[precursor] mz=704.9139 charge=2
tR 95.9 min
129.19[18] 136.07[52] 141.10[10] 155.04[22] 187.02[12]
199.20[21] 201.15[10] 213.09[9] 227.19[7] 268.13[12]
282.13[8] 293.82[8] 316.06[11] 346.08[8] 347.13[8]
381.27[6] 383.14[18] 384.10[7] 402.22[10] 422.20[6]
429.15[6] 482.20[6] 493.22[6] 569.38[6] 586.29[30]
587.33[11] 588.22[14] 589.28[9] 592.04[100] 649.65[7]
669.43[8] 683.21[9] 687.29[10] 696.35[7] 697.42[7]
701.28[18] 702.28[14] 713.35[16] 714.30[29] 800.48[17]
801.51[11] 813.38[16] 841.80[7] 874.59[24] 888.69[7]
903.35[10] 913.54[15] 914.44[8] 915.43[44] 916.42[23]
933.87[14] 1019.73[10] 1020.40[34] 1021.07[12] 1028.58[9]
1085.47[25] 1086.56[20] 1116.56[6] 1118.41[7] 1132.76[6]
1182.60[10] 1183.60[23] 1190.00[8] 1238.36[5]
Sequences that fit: {"LLPGIDVLWTGPK": "99%"}
Mods: none
Calculated monoisotopic mass: 1407.8126 Da
Matched intensity: 34%
Cleavages seen: 8 of 12
Fragment annotation:
y4+	402.22
y5+	588.22
y6+	701.28
y7+	800.48
y8+	915.43
y9+	1028.58
y10+	1085.47
y11+	1182.60
y11++	592.04
b2+	227.19
b4+	381.27
a2+	199.20
y8+ isotope	916.42
y10+ isotope	1086.56

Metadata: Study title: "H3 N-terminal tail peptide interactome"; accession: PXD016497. The sample originates from Xenopus laevis. Experimental condition: material: egg extract; extract: biotinylated H3.3 N-terminal tail peptide pull-down, streptavidin beads. Enzyme: trypsin. Instrument: Orbitrap Fusion, HCD. Fragment masses are of low resolution, good to about 0.5 m/z.